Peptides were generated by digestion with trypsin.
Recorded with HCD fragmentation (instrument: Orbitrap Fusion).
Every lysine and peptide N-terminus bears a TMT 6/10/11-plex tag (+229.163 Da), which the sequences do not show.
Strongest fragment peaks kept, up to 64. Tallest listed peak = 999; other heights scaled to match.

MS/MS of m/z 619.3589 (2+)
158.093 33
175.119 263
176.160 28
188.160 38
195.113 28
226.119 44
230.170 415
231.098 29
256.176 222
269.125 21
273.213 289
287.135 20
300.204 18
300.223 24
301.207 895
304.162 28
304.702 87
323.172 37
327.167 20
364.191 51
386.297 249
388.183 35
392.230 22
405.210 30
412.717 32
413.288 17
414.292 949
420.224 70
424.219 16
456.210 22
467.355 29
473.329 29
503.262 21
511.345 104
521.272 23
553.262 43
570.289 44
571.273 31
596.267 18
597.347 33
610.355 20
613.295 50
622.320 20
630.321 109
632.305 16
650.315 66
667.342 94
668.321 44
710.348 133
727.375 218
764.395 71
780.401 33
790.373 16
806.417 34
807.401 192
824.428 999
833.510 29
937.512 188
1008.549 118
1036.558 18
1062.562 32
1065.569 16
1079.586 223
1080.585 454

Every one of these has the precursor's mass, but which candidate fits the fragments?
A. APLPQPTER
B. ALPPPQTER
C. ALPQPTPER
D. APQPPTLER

Which one? B, ALPPPQTER. How many b and y ions match? 10 for A, 13 for B, 10 for C and 4 for D.

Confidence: confident
Labelled peaks: 824.428: y7; 414.292: b2; 301.207: b1; 230.170: tag ion; 273.213: a1; 175.119: y1; 386.297: a2; 727.375: y6; 807.401: y7-17; 937.512: y8; 710.348: y6-17; 630.321: y5; 511.345: b3; 420.224: internal PPPQ; 650.315: internal PPPQTE; 364.191: y6^2; 613.295: y5-17; 226.119: internal PQ; 553.262: internal PPQTE; 323.172: internal PPQ; 388.183: y3-17; 806.417: y7-18; 158.093: y1-17; 412.717: y7^2; 405.210: y3; 231.098: internal TE; 833.510: b6; 195.113: internal PP; 304.162: y2; 521.272: internal PPPQT; 456.210: internal PQTE; 287.135: y2-17; 327.167: internal PQT; 610.355: prec-18^2; 424.219: internal PPQT